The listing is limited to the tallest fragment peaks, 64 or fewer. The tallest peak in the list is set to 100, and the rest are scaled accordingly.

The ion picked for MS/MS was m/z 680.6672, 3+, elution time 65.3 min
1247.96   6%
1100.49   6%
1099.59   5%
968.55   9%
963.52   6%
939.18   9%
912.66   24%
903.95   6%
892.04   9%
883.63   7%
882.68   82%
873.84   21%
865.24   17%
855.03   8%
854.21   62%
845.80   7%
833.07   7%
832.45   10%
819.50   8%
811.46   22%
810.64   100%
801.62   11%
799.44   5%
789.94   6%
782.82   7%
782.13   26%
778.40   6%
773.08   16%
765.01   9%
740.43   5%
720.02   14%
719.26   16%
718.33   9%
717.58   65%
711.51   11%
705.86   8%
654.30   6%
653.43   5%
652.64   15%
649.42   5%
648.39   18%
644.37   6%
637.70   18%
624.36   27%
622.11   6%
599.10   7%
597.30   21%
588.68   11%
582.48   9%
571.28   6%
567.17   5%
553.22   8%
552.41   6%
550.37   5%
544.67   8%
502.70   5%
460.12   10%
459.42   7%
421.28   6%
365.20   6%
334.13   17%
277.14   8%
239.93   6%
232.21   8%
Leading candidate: [Formyl]-TFGSGEADC[Carbamidomethyl]GLRPLFEKK
Assignment confidence: leaning
Other contenders: T[Formyl]FGSGEADC[Carbamidomethyl]GLRPLFEKK (doubtful)
Positional isomers that this scan does not fully resolve.
From protein: Prothrombin (F2, P00734)
Neutral mass: 2038.980 Da
Peak annotations (top candidate):
459.42  y7^2
544.67  y9^2
624.36  y10^2
717.58  y12^2
782.13  y13^2
810.64  y14^2
854.21  y15^2
882.68  y16^2
588.68  y16^3
637.70  y17^3
277.14  b2
334.13  b3
421.28  b4
773.08  y13-H2O^2
801.62  y14-H2O^2
460.12  b5-H2O
553.22  b11-H2O^2

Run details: Species of origin: Homo sapiens. Sample details: material: blood plasma, immunodepleted of 14 abundant proteins. Digest: trypsin. Note that the data were acquired on LTQ Orbitrap Elite with CID fragmentation. Low-resolution MS/MS; allow 0.5 m/z on fragment masses.